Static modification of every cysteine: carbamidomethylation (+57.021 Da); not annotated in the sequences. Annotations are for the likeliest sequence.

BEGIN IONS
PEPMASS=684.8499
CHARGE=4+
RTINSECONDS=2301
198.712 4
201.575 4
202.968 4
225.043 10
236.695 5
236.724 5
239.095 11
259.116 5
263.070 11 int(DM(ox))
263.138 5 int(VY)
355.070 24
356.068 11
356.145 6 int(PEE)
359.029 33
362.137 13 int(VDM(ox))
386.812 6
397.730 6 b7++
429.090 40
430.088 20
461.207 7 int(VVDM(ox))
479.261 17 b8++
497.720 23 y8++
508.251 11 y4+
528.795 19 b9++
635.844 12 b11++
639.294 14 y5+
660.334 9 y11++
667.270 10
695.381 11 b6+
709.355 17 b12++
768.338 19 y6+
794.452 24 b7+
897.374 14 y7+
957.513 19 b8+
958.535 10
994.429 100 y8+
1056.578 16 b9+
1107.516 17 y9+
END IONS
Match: QERPLAVYVVDM(ox)VLLPEEMFGER [high]
Chemical formula: C122H194N30O37S2; Theoretical neutral mass: 2735.3663 Da; Error: +1.5 ppm; Backbone bonds with an ion: 12 of 22; Observed mass: 2735.370 Da; Residues the ladder does not order: Q1-A6, V10-D11, V13-L14, F20-R23

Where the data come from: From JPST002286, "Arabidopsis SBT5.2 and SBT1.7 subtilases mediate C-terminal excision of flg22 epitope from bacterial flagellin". The digestion used trypsin. For these measurements the instrument was Q Exactive and fragmentation was done by HCD.